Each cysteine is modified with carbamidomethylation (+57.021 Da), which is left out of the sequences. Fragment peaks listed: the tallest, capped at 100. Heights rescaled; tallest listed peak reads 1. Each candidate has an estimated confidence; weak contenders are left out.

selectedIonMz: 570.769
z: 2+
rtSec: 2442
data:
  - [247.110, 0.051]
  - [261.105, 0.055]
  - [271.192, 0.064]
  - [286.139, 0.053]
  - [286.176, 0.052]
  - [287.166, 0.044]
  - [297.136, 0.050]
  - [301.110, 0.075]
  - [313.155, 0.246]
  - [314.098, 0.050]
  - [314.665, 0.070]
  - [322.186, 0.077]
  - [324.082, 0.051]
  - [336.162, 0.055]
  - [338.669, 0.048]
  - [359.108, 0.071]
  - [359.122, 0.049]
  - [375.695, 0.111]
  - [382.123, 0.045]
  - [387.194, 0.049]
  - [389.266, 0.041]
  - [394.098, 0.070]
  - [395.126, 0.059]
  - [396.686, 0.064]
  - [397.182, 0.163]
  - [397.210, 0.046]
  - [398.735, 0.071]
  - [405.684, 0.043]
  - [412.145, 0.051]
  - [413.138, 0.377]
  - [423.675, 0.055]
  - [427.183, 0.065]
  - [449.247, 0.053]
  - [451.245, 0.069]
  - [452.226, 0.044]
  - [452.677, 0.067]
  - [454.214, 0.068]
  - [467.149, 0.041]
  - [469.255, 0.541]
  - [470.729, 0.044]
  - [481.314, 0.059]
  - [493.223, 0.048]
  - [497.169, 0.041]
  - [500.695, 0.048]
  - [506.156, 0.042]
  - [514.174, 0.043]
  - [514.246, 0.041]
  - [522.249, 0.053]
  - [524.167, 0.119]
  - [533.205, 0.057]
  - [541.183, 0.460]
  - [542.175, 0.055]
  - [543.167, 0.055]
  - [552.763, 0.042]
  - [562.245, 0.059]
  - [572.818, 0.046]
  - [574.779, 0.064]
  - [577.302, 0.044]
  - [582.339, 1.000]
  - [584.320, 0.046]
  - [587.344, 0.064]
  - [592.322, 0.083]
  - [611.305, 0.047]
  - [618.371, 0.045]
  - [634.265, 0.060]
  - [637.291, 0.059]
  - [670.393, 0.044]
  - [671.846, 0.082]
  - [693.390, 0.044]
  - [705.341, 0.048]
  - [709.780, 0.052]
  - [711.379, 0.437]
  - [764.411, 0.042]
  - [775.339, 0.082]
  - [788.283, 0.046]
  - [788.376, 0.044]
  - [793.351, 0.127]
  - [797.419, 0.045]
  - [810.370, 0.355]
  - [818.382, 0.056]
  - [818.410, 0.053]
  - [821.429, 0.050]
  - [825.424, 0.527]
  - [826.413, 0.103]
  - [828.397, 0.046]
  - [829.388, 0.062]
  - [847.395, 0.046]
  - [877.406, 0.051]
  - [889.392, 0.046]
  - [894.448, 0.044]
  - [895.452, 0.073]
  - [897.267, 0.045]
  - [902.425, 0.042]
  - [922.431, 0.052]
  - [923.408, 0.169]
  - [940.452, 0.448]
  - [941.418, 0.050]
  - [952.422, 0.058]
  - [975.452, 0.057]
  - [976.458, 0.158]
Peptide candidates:
1. EADNEIRFF: 99%
Modified residues: none
Chemical formula: C51H73N13O17
Theoretical neutral mass: 1139.5247 Da
Matched intensity: 44%
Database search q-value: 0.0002
From protein: Vitamin B12 receptor (CCNA_01826, A0A0H3C7I0)
Residues: 479-487
Species: Caulobacter vibrioides
Precursor neutral mass: 1139.523 Da
Fragment ions:
* 313.155 = y2
* 359.122 = int(DNE)
* 412.145 = b4-H2O
* 451.245 = y3-H2O
* 452.226 = y3-NH3
* 469.255 = y3
* 470.729 = y7++
* 541.183 = b5-H2O
* 542.175 = b5-NH3
* 582.339 = y4
* 711.379 = y5
* 810.370 = b7-H2O
* 825.424 = y6
* 940.452 = y7
* 975.452 = b8

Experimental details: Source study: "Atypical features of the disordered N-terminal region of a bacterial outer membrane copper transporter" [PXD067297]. Species: Caulobacter vibrioides NA1000. Recorded for this sample: strain: NA1000; medium: PYE. Protein cleavage by trypsin. Instrument | timsTOF Pro.